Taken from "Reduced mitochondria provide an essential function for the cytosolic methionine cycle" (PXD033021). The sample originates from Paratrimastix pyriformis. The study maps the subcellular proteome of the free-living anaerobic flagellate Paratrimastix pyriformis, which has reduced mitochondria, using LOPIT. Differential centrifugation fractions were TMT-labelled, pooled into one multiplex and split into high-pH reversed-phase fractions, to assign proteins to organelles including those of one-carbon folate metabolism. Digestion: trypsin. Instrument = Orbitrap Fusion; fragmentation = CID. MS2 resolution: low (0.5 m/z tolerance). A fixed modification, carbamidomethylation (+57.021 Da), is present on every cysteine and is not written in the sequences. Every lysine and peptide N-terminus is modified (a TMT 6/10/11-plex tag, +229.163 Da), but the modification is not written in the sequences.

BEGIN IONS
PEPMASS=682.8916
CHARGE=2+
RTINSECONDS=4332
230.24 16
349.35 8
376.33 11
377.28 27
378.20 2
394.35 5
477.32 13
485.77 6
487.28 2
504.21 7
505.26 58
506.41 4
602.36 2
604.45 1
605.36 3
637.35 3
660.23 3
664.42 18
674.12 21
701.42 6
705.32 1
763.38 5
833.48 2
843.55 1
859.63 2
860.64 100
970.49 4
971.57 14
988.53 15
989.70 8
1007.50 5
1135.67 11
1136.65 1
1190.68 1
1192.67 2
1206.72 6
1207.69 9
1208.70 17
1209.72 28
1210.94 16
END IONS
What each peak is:
376.33  y_1 +K
504.21  y_2 +Q
664.42  y_3 +C
763.38  y_4 +V
860.64  y_5 +P
988.53  y_6 +Q
377.28  b_1 +F
505.26  b_2 +Q
602.36  b_3 +P
701.42  b_4 +V
970.49  y_6-H2O
349.35  a_1
477.32  a_2
971.57  y_6-NH3 or b_6-H2O
674.12  p-H2O(2+)
378.20  b_1 isotope
506.41  b_2 isotope
989.70  y_6 isotope
Candidates, best first: {"FQPVCQK": "confident"}
Formula: C56[13C]8H103N13[15N]2O15S
Calculated mass: 1363.7688 Da
Bond coverage: 6 of 6
Protein's organism: Paratrimastix pyriformis